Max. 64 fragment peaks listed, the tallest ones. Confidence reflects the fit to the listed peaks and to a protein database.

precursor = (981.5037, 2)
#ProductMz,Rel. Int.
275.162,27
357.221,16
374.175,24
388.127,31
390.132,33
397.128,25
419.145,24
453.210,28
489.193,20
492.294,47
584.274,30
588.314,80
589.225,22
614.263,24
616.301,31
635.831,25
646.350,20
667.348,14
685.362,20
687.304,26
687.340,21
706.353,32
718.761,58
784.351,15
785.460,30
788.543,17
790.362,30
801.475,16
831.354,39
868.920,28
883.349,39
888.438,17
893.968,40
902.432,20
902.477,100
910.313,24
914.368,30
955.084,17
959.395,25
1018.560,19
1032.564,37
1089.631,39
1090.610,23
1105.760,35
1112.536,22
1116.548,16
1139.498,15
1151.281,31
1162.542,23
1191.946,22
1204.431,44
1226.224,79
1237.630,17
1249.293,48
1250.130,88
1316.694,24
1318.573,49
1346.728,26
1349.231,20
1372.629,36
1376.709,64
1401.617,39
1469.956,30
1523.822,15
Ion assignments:
mz,ion
588.314,y6
616.301,b5
1018.560,y10
1162.542,b10
1346.728,y13
Peptide call: LLEMEEQAAFLVGSATPR
Conf.: 0.60
Neutral mass: 1960.993 Da

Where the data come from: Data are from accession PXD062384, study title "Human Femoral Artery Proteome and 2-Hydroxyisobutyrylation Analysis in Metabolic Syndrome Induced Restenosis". The analysed material came from Homo sapiens. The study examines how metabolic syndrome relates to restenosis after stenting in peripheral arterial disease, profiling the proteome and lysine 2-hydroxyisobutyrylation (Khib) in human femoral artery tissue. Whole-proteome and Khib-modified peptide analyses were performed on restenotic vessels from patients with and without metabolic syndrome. Cleaved with trypsin. Acquisition was done on timsTOF Pro. Peaks come from MaxQuant's processed lists, in which most multiply charged fragments are given as 1+.